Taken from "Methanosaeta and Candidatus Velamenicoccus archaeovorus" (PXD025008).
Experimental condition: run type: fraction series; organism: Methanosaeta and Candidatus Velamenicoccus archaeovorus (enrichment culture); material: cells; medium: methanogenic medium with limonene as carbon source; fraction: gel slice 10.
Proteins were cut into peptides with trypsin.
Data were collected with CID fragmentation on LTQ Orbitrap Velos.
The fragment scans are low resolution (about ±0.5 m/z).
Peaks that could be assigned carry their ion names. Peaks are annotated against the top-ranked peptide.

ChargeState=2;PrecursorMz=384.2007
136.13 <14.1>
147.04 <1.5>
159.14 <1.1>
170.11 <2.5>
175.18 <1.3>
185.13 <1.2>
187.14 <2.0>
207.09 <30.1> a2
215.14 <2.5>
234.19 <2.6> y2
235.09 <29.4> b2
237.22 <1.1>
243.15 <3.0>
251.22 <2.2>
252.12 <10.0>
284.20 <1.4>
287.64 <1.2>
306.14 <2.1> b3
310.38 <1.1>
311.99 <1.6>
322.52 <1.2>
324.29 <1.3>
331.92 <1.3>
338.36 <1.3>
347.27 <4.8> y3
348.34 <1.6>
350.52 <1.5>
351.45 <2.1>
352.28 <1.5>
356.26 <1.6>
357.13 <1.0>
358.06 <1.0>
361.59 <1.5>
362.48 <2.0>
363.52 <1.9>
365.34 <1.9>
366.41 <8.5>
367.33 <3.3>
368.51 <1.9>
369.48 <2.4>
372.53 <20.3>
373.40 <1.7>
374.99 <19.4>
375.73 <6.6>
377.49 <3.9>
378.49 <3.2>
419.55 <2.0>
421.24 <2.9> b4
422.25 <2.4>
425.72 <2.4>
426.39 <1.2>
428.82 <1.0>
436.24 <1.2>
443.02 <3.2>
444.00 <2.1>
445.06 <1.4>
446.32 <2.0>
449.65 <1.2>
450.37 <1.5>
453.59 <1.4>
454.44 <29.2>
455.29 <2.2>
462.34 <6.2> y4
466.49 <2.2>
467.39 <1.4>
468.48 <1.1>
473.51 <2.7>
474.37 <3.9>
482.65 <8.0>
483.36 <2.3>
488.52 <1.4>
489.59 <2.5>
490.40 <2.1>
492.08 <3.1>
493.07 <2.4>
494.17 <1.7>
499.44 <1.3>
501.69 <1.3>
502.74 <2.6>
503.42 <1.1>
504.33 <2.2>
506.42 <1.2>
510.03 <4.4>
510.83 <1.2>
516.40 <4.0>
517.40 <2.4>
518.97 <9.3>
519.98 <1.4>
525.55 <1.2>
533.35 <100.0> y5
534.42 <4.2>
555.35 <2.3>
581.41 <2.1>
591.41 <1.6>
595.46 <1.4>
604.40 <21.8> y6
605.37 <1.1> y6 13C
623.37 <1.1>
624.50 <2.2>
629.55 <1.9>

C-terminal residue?
Lysine (K).

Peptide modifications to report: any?
No, there is none to report.

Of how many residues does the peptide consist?
Length: 7 residues.

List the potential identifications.
YAADLSK (99%)

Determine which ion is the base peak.
m/z 533.35 is labelled y5, which refers to the last 5 residues (ADLSK), charge 1+.